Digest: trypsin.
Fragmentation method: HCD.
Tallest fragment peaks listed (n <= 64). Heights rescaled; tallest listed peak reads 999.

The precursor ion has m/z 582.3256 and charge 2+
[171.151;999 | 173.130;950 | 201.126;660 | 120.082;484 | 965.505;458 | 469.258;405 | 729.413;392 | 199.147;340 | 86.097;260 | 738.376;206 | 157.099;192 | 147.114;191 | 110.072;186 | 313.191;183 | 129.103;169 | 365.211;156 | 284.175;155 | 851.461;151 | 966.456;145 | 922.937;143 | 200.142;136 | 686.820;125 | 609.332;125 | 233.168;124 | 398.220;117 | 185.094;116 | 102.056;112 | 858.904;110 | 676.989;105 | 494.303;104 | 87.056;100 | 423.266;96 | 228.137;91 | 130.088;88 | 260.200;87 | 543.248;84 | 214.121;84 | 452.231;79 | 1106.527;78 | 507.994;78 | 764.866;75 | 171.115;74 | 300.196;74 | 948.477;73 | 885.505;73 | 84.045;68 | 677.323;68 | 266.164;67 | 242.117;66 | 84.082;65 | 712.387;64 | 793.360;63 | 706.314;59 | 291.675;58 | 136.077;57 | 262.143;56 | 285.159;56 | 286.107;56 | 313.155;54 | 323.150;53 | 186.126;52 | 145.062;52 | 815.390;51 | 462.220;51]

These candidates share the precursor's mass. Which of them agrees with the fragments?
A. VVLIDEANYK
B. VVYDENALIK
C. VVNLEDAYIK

Candidate C. Matches among the b and y ions: 3 for A, 4 for B and 10 for C.

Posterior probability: 99%
Peaks accounted for: 84.045 is immonium E-H2O, 84.082 is immonium K-NH3, 86.097 is immonium L/I, 87.056 is immonium N, 102.056 is immonium E, 129.103 is y1-H2O, 130.088 is y1-NH3, 136.077 is immonium Y, 147.114 is y1, 171.151 is a2, 199.147 is b2, 260.200 is y2, 313.191 is b3, 423.266 is y3, 494.303 is y4, 609.332 is y5, 738.376 is y6, 851.461 is y7, 948.477 is y8-NH3, 965.505 is y8